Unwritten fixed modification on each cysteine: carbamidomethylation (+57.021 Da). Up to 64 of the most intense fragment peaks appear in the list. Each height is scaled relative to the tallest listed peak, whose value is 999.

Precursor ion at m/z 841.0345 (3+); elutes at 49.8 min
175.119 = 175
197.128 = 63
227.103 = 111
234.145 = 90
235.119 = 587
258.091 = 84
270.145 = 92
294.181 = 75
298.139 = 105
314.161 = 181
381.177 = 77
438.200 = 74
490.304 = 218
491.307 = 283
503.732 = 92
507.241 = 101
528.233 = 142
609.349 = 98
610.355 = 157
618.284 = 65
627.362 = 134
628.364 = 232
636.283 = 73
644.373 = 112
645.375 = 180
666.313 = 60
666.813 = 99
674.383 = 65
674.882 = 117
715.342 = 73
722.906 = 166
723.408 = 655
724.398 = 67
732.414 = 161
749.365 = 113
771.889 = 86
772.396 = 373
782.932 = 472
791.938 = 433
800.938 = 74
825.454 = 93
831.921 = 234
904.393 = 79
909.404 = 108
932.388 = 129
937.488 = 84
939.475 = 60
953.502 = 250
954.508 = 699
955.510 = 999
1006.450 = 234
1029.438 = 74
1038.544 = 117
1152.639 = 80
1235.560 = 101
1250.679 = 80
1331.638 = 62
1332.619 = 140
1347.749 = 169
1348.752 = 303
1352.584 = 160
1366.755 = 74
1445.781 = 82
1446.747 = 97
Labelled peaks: 234.145: y2 +SK; 507.241: y5 +TGD; 636.283: y6 +E; 749.365: y7 +I; 909.404: y8 +C; 1006.450: y9 +P; 503.732: y9²⁺; 932.388: b8; 1029.438: b9 +P; 1352.584: b12 +PPE; 904.393: a8
Assignment: DSSGNWREPPPEYPCIETGDSK
Certainty: probable, 90%
Other candidates: n/a
PTMs: only the fixed ones
Calculated mass: 2520.0863 Da
Precursor mass error: -1.8 ppm
Matched intensity: 11%
Cleavages seen: 9 of 21
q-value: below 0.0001
Species: Mus musculus
Measured neutral mass: 2520.082 Da
Order taken from the database: D1-E8, P10-E12, T18-D20, S21-K22

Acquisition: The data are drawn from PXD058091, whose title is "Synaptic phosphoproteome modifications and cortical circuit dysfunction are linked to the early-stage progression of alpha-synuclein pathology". Species sampled: Mus musculus. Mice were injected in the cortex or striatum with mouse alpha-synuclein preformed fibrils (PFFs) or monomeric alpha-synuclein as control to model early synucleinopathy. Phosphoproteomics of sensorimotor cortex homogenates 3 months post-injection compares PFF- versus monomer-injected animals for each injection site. Sample conditions: strain: C57; material: sensorimotor cortex homogenate; treatment: alpha-synuclein preformed fibrils; time: 3 months post-injection; extract: phosphopeptide enrichment (PolyMAC). Digested with trypsin. The spectra come from Orbitrap Fusion Lumos, and fragmentation was by HCD.